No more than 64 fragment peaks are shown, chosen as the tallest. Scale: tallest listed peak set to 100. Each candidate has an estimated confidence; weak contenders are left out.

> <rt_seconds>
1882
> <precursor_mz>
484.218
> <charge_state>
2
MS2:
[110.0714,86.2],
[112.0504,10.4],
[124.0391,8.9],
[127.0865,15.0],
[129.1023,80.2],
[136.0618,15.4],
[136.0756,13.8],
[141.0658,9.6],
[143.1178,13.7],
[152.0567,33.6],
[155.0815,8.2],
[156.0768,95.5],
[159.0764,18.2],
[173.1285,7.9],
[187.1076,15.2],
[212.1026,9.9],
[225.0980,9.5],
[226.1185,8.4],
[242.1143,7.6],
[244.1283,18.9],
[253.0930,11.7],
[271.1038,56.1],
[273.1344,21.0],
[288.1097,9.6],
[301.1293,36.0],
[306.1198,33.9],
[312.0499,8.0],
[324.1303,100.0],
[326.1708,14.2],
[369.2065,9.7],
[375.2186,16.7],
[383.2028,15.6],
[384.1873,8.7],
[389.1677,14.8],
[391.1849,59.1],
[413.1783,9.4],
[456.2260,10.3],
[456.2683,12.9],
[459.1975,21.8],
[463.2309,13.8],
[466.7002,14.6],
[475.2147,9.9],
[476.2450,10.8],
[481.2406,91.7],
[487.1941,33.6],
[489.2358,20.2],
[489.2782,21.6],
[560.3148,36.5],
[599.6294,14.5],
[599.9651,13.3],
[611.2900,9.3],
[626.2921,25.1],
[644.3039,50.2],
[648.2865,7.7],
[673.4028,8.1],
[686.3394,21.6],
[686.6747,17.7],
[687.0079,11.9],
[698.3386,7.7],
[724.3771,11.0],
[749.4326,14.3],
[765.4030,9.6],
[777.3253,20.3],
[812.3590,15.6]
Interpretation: GEHYPLDH
Match probability: 99%
Molecular formula: C43H58N12O14 | Backbone bonds with an ion: 6 of 7 | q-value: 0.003 | Species: Homo sapiens | Precursor neutral mass: 966.421 Da | Residues whose order the peaks leave open: G1-E2
Fragment ions: 156.0768 is y1; 271.1038 is y2; 384.1873 is y3; 481.2406 is y4; 644.3039 is y5; 391.1849 is y6^2; 324.1303 is b3; 487.1941 is b4; 812.3590 is b7; 253.0930 is y2-H2O; 463.2309 is y4-H2O; 626.2921 is y5-H2O; 306.1198 is b3-H2O; 159.0764 is a2; 459.1975 is a4; 475.2147 is prec-H2O^2; 273.1344 is int HY-CO; 301.1293 is int HY; 326.1708 is int PLD; 489.2358 is int YPLD; 110.0714 is imm(H); 136.0756 is imm(Y)

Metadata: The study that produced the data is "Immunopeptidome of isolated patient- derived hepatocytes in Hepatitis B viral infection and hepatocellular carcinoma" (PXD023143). Sample from Homo sapiens. The analysis was done without digesting the sample with a protease. The fragmentation method was HCD, and the measurements were made on Orbitrap Fusion Lumos.